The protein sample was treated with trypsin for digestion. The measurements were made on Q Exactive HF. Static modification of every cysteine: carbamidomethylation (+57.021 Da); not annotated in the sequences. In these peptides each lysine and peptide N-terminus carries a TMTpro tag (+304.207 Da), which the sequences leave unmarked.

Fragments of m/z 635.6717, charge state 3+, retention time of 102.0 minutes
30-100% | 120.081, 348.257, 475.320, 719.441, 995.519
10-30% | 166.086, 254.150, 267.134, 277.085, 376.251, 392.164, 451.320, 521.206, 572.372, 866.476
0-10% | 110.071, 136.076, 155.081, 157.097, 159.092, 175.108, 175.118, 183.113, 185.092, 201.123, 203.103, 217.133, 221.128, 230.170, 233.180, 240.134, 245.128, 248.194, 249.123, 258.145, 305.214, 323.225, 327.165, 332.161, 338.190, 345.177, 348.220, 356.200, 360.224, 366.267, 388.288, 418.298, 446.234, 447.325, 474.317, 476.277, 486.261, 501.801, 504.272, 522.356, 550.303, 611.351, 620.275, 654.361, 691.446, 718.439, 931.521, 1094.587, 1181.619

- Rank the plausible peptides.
  AVPFM(ox)EVSSLGVTTF (prob. 99%)

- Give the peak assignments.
  F immonium = 120.081, int GV = 157.097, y1 = 166.086, int TT-CO = 175.108, int SL-H2O = 183.113, int TT-H2O = 185.092, int SL = 201.123, int TT = 203.103, int PF-CO = 217.133, int SLG-H2O = 240.134, int PF = 245.128, y2-H2O = 249.123, int SLG = 258.145, y2 = 267.134, int M(ox)E = 277.085, tag ion = 305.214, int SSLG = 345.177, a1 = 348.257, b1 = 376.251, int PFM(ox) = 392.164, a2 = 447.325, b2 = 475.320, int PFM(ox)E = 521.206, b3 = 572.372, int PFM(ox)EV = 620.275, a4 = 691.446, b4 = 719.441, b5 = 866.476, b6-CH4SO = 931.521, b6 = 995.519, b7 = 1094.587, b8 = 1181.619

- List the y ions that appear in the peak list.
  y1 and y2.

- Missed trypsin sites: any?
  Count: 0.

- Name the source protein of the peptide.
  G-protein coupled receptor 37-like 1 (Gpr37l1, Q9QYC5), residues 205 to 219.